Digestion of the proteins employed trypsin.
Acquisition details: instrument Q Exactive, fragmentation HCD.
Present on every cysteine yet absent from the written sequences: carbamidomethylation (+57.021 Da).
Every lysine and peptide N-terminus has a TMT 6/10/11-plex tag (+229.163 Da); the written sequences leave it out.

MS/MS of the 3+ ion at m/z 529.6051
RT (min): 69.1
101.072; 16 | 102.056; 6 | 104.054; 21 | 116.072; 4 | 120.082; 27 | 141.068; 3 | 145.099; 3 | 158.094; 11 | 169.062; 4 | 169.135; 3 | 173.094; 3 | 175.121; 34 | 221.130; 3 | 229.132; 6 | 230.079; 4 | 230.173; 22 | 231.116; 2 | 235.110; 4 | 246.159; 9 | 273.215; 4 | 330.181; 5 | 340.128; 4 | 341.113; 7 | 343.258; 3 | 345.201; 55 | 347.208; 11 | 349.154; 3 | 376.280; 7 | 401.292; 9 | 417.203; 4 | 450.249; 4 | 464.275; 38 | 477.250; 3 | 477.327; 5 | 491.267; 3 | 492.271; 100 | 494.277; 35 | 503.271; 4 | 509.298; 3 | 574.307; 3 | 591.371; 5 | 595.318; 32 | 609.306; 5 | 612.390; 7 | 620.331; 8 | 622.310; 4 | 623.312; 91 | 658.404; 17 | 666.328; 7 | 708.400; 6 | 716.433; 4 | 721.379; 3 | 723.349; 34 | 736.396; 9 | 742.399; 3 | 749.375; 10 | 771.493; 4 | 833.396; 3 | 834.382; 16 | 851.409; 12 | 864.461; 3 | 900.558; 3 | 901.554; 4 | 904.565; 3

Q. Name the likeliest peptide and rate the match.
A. DFMIQGGDFTAR
Match probability: 99%

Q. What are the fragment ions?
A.
y1: 175.121
y2: 246.159
y3: 347.208
y4: 494.277
y5: 609.306
y6: 666.328
y7: 723.349
y8: 851.409
b1: 345.201
b2: 492.271
b3: 623.312
b4: 736.396
b5: 864.461
y1-NH3: 158.094
y2-NH3: 229.132
y3-NH3: 330.181
y4-NH3: 477.250
y8-H2O: 833.396
y8-NH3: 834.382
y8-H2O²⁺: 417.203
a2: 464.275
a3: 595.318
a4: 708.400
int(TA-CO): 145.099
int(TA): 173.094
int(GGD): 230.079
imm. Q: 101.072
imm. M: 104.054
imm. F: 120.082
tag ion: 230.173